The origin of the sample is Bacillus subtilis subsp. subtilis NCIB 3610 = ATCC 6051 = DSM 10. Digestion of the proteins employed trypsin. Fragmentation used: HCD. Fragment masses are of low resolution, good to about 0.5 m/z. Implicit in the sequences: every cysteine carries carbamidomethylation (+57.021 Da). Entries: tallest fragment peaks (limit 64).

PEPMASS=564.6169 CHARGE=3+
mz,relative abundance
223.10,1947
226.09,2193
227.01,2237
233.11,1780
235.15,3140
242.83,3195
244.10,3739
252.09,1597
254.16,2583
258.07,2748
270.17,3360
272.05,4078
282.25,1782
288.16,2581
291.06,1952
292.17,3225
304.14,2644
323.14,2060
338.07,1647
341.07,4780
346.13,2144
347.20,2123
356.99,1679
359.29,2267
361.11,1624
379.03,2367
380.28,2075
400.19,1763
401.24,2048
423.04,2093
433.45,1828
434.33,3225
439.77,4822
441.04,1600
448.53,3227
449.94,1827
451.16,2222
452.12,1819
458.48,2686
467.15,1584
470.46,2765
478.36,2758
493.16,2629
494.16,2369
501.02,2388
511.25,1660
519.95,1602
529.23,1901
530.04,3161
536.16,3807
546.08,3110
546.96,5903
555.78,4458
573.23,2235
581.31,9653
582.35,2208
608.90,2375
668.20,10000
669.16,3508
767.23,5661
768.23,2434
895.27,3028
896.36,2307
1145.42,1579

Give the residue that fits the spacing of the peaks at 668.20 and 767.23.
Spacing 99.03 -> valine (V), residue mass 99.07.

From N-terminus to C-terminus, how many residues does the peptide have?
Peptide length = 16 residues.

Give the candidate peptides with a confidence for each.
{"STTSVASYQVSPHTAR": "99%"}

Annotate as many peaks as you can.
y6 668.20, y5 581.31, b6 or b11-H2O^2+ 546.96, y7 767.23, b3-H2O 272.05, y6 isotope 669.16, y8^2+ 448.53, y9^2+ 530.04, y8 895.27, y7 isotope 768.23, y11^2+ 608.90, y10^2+ 573.23, y5 isotope 582.35, y5^2+ 291.06, y4-NH3 467.15, y10 1145.42

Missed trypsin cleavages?
Missed sites: 0.

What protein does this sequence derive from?
Stage II sporulation protein SB (spoIISB, O34800), residues 24 to 39.

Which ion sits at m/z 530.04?
The identity of the m/z 530.04 peak is y9^2+: the last 9 residues (YQVSPHTAR), charge 2+.